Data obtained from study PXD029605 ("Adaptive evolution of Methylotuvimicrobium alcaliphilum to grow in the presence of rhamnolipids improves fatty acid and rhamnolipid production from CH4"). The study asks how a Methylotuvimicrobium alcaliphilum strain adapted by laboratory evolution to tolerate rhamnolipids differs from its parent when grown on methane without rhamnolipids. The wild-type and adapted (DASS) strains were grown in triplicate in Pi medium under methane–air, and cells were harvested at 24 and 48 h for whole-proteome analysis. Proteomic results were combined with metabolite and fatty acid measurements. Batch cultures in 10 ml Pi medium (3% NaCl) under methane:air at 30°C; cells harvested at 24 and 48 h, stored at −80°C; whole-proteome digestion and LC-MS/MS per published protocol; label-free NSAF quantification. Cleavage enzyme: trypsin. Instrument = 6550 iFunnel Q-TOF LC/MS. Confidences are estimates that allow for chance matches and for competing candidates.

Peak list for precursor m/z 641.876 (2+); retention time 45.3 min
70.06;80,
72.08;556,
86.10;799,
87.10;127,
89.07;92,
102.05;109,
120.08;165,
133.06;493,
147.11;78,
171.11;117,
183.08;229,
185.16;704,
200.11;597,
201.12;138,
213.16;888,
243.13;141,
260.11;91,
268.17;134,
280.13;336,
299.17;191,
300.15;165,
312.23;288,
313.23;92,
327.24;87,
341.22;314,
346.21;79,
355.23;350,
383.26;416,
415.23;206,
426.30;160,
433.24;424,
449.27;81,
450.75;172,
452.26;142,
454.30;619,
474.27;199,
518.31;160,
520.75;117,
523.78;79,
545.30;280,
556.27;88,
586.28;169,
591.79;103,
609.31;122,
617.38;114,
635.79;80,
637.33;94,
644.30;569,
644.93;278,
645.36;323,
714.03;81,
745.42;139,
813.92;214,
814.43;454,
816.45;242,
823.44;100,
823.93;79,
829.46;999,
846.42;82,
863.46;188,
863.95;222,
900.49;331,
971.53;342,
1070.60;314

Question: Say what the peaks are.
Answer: 518.31: y4+, 617.38: y5+, 829.46: y7+, 415.23: y7++, 900.49: y8+, 450.75: y8++, 971.53: y9+, 1070.60: y10+, 213.16: b2+, 312.23: b3+, 383.26: b4+, 454.30: b5+, 185.16: a2+, 426.30: a5+, 171.11: VA internal, 355.23: IVAA internal, 70.06: imm(P), 72.08: imm(V), 86.10: imm(L/I), 120.08: imm(F), 87.10: imm(L/I) isotope

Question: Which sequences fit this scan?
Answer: VIVAAPDVPVFR [0.99]

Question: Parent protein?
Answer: Uncharacterized protein (MEALZ_1422, G4SXR6), residues 7 to 18.

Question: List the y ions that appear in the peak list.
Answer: y4, y5, y7, y8, y9 and y10.

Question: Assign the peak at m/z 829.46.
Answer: The peak at m/z 829.46 is y7+: the last 7 residues (PDVPVFR), charge 1+.